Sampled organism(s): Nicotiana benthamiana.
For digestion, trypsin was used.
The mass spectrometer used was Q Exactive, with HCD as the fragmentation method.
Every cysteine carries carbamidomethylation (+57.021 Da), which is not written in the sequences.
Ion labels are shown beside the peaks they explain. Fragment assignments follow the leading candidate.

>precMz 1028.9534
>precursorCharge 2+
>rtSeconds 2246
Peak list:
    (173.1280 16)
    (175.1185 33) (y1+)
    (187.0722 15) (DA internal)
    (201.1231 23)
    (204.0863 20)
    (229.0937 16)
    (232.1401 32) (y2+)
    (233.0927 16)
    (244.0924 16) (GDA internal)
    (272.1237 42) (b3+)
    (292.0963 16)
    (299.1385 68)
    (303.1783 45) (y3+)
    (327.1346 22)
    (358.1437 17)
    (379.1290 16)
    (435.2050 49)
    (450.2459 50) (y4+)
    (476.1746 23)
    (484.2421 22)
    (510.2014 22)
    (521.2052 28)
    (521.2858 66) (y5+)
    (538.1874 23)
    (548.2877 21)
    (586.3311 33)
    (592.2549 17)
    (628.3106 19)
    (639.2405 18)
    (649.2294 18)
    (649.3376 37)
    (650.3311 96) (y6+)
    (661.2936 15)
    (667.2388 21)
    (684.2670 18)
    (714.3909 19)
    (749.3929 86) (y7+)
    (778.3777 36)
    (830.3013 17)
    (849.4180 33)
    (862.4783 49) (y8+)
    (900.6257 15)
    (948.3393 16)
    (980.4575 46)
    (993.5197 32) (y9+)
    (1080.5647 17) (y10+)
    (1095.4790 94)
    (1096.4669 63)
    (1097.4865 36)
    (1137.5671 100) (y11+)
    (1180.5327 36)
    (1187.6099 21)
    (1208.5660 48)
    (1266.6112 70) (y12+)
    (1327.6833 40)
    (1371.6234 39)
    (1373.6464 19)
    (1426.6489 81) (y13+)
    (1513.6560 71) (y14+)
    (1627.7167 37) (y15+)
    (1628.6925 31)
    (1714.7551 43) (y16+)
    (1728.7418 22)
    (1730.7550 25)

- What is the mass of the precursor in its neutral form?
  In daltons, 2055.892, from (m/z − 1.00728) × 2.

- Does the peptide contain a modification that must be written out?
  No, there is none to report.

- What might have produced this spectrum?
  - VGDASNSCEGSMIVEAFAGR - 99%